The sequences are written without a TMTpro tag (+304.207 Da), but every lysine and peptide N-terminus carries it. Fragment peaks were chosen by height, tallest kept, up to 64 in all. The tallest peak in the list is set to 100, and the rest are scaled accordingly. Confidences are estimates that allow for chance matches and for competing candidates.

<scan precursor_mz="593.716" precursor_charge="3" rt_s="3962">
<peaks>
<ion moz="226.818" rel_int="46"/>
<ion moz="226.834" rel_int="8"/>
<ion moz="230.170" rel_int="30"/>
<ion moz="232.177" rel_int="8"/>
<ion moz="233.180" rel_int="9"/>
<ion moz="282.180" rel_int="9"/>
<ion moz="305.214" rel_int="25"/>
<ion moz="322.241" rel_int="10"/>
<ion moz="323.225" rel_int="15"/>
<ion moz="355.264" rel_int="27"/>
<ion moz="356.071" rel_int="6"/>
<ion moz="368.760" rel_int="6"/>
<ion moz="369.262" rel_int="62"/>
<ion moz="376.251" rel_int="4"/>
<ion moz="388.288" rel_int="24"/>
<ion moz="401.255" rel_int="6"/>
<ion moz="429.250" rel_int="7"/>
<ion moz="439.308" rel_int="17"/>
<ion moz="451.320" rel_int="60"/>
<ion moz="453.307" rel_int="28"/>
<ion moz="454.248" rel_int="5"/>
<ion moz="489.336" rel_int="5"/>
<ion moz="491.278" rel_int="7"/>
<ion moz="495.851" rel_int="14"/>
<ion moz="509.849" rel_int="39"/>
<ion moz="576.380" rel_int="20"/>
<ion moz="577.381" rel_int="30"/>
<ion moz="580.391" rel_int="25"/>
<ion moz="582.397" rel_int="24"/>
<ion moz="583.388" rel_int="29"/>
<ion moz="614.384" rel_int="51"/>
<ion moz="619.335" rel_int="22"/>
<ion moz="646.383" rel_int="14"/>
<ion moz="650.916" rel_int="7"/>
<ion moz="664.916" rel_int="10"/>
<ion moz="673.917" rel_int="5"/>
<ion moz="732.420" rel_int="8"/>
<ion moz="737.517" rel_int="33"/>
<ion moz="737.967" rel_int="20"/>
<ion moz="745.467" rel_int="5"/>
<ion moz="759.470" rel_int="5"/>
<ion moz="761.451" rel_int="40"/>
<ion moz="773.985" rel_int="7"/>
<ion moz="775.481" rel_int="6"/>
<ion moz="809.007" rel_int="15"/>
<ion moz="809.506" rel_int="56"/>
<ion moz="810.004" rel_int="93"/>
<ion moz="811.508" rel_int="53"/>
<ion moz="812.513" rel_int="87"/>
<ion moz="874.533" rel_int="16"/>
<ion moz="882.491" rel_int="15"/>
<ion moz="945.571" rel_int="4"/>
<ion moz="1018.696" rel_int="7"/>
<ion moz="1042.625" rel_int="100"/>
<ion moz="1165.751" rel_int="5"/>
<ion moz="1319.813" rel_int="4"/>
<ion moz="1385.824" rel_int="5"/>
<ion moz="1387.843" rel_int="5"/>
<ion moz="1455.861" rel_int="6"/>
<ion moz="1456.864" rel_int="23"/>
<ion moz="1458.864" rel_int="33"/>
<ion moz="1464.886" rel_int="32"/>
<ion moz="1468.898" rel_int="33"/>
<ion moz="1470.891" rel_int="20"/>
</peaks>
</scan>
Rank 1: KPALFYK (confident)
Monoisotopic mass: 1778.1276 Da
Cleavages seen: 6 of 6
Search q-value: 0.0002
Taxon: Bdellovibrio bacteriovorus
Measured neutral mass: 1778.126 Da
Order not fixed by the main ion series: none
Annotation:
- 282.180: int PAL
- 305.214: cleaved tag
- 369.262: b1++
- 429.250: int PALF
- 451.320: y1
- 453.307: b3++
- 509.849: b4++
- 583.388: b5++
- 614.384: y2
- 664.916: b6++
- 737.517: b1
- 761.451: y3
- 874.533: y4
- 945.571: y5
- 1018.696: b4
- 1042.625: y6
- 1165.751: b5

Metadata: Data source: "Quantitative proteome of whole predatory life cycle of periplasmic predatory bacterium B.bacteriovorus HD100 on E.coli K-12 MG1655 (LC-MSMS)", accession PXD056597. Species sampled: Bdellovibrio bacteriovorus HD100. Conditions of this sample: strain: HD100 and K-12 MG1655; material: cell pellet; genotype: wild type; medium: Ca/HEPES buffer. Proteins were subjected to digestion with trypsin. These spectra were measured on Orbitrap Fusion Lumos.